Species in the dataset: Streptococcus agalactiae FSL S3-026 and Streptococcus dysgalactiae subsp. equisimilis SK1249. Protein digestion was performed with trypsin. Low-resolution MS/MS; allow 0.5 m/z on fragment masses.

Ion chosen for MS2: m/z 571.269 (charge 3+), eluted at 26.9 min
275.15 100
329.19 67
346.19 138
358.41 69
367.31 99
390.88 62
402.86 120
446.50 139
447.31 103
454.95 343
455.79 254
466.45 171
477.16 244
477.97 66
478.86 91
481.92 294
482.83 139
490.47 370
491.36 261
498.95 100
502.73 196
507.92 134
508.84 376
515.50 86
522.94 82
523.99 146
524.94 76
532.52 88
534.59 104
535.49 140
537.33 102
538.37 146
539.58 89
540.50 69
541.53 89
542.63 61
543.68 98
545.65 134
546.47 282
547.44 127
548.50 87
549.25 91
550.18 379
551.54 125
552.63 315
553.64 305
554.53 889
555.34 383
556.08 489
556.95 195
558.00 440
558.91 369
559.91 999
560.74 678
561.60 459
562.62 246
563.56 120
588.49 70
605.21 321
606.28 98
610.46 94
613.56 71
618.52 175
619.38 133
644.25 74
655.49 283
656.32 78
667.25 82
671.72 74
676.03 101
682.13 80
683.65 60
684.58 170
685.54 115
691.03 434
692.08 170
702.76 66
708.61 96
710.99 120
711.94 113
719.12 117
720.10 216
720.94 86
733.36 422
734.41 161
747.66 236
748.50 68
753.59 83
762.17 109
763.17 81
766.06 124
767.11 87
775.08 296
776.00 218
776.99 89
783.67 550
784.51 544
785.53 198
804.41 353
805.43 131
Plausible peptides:
* NHVNSNNQAQQMAQK, near certain
Modifications: none
Calculated mass: 1710.7856 Da
Intensity explained: 24%
Cleavages seen: 9 of 14
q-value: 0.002
Neutral mass: 1710.785 Da
Order taken from the database: N1-N6
Annotated peaks:
275.15 y2
329.19 y3-NH3
346.19 y3
390.88 b7++
402.86 y7++
454.95 b8++
477.16 y4
477.97 y4 iso1
490.47 b9++
523.99 y9++
554.53 b10++
605.21 y5
606.28 y5 iso1
618.52 b11++
683.65 b12++
733.36 y6
734.41 y6 iso1
783.67 b14++
804.41 y7
805.43 y7 iso1